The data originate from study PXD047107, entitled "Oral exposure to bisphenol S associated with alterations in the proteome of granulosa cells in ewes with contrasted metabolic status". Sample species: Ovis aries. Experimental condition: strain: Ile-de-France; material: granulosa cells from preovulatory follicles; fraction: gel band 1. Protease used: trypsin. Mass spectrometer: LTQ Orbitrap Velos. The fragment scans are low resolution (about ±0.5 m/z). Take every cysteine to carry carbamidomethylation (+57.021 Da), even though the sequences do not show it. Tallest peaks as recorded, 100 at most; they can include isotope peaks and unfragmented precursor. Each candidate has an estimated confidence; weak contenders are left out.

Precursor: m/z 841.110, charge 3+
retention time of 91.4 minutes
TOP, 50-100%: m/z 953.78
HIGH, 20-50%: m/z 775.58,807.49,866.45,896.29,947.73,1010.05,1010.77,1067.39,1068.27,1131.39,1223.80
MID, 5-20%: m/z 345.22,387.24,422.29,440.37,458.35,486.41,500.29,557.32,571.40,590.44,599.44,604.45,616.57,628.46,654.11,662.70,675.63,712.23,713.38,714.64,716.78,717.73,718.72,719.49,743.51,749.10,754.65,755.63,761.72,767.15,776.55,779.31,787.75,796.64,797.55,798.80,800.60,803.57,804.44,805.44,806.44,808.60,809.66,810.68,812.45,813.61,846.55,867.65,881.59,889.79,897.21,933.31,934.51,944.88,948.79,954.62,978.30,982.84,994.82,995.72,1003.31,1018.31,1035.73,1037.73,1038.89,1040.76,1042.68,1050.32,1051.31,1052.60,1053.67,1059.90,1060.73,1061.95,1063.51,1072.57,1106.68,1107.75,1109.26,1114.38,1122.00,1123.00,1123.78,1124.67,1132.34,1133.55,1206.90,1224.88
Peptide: IFQNLDGALDEVVLKFEMGQVR
Est. probability: 0.99
Chemical formula: C113H181N29O34S
Share of listed intensity explained: 27%
Bonds covered: 12 of 21
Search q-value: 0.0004
Residues the ladder does not order: I1-F2, G7-L9, D10-V12, L14-K15, M18-G19, Q20-R22
Marked peaks: 953.78 = y17++; 896.29 = y16++; 1131.39 = y20++; 1067.39 = y19++; 1010.05 = y18++; 775.58 = y13++; 866.45 = y7; 1060.73 = b19++; 1107.75 = y9; 719.49 = y6; 590.44 = y5; 1206.90 = y10